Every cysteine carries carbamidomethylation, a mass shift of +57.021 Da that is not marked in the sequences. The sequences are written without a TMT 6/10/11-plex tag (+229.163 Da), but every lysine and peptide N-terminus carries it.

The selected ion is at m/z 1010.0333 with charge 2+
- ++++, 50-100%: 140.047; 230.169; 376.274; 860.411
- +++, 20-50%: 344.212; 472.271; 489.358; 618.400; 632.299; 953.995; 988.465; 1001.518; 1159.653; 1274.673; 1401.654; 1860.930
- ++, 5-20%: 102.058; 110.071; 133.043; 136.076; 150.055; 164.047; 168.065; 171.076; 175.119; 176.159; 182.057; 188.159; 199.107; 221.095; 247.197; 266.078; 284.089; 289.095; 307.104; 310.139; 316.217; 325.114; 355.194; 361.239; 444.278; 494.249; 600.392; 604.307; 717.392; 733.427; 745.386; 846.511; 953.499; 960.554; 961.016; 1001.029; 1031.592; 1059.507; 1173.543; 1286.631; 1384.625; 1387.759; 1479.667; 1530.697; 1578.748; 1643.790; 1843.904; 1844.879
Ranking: {"NQCIDQANLDEIK": "99%"}
Molecular formula: C79[13C]8H145N21[15N]2O29S
Theoretical neutral mass: 2018.0508 Da
Mass error: +0.6 ppm
Cleavages seen: 12 of 12
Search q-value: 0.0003
Organism: Nematostella vectensis
Residues whose order the peaks leave open: none
Assignments: 376.274 [y1+] | 489.358 [y2+] | 618.400 [y3+] | 733.427 [y4+] | 846.511 [y5+] | 960.554 [y6+] | 1031.592 [y7+] | 1159.653 [y8+] | 1274.673 [y9+] | 1387.759 [y10+] | 344.212 [b1+] | 472.271 [b2+] | 632.299 [b3+] | 745.386 [b4+] | 860.411 [b5+] | 988.465 [b6+] | 1059.507 [b7+] | 1173.543 [b8+] | 1286.631 [b9+] | 1401.654 [b10+] | 1530.697 [b11+] | 1643.790 [b12+] | 600.392 [y3-H2O+] | 1384.625 [b10-NH3+] | 316.217 [a1+] | 444.278 [a2+] | 604.307 [a3+] | 717.392 [a4+] | 1001.029 [p-H2O++] | 1001.518 [p-NH3++] | 289.095 [internal QC] | 133.043 [C(cam) immonium] | 230.169 [tag ion]

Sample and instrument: This sample is of Nematostella vectensis origin. Protease for the digest: trypsin. Analysis was carried out on Q Exactive.